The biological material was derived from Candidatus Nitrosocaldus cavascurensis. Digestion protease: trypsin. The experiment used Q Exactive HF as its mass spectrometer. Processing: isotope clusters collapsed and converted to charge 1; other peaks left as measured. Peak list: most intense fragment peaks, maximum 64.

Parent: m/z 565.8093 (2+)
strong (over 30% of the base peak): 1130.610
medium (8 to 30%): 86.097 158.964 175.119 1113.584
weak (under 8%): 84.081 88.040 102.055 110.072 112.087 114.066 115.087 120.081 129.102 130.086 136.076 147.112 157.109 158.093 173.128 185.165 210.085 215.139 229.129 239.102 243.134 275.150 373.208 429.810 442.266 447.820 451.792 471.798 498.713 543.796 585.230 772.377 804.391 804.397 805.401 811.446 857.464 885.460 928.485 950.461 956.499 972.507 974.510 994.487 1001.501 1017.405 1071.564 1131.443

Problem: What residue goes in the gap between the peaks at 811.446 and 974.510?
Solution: The two peaks differ by 163.064; this matches tyrosine (Y), residue mass 163.063.

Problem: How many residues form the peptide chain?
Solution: Peptide length = 9 residues.

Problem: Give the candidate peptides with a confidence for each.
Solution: RYFFTGLAR, very high, 99%

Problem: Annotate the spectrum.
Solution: 175.12 is y1; 811.45 is y7; 974.51 is y8; 772.38 is b6; 885.46 is b7; 956.50 is b8; 157.11 is y1-H2O; 158.09 is y1-NH3; 229.13 is y2-NH3; 857.46 is a7; 1130.61 is parent; 86.10 is L/I immonium; 112.09 is R-NH3 immonium; 120.08 is F immonium; 136.08 is Y immonium